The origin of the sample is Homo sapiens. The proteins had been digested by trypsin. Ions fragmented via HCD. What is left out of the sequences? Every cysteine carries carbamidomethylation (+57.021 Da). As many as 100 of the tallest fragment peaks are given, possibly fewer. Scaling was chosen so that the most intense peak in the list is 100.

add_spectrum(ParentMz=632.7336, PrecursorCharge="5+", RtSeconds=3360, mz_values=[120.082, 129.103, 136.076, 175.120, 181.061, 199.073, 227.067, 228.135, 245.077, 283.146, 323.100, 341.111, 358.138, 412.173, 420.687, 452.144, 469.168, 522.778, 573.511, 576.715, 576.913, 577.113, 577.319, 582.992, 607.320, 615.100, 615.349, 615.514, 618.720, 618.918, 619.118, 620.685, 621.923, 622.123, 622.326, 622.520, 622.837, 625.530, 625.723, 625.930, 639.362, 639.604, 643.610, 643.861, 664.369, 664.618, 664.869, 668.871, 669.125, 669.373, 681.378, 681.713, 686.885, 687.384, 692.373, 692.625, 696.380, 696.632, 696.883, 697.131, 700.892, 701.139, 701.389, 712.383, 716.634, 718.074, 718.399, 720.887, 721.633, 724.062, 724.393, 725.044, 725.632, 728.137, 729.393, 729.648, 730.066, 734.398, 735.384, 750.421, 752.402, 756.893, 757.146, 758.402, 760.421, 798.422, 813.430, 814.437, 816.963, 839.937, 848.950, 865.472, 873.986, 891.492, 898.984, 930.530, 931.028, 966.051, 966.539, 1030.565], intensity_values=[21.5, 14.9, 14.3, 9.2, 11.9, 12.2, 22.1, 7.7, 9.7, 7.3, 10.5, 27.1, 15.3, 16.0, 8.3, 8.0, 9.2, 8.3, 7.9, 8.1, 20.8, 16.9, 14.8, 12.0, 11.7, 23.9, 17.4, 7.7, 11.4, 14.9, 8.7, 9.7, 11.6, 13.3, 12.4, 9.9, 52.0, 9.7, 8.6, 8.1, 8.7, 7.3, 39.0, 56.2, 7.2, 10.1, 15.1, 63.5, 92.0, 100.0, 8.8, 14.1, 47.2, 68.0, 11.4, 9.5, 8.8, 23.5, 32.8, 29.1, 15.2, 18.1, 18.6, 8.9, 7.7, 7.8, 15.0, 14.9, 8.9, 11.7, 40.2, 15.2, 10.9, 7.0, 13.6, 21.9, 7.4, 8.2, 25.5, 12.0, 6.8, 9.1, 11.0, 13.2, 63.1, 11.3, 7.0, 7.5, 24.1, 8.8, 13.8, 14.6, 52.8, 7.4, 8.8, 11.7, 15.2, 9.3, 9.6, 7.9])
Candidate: EDNQTNRLQEALNLFKSIWNNRWLR at M+1 (highly likely)
Modifications: none; Calculated monoisotopic mass: 3157.6170 Da; Intensity explained: 30%; From protein: Guanine nucleotide-binding protein G(s) subunit alpha isoforms short (GNAS, P63092); Residues: 259-283; Observed mass: 3158.632 Da (M+1 peak); Order taken from the database: E1-D2, N3-Q4, T5-L8, S17-I18, W19-L24
Peak annotations: y1 = 175.12; y7++ = 522.78; y9++ = 622.84; y10++ = 686.89; y11++ = 760.42; y12++ = 816.96; y13++ = 873.99; y13+++ = 582.99; y14++ = 930.53; y14+++ = 620.69; y15++ = 966.05; y16++ = 1030.57; y16+++ = 687.38; y17+++ = 730.07; y21+++ = 891.49; b2 = 245.08; y13-NH3++ = 865.47; b2-H2O = 227.07; b3-H2O = 341.11; b4-H2O = 469.17; b7-H2O++ = 420.69; int. DNQ = 358.14; immonium F = 120.08; y14++ isotope = 931.03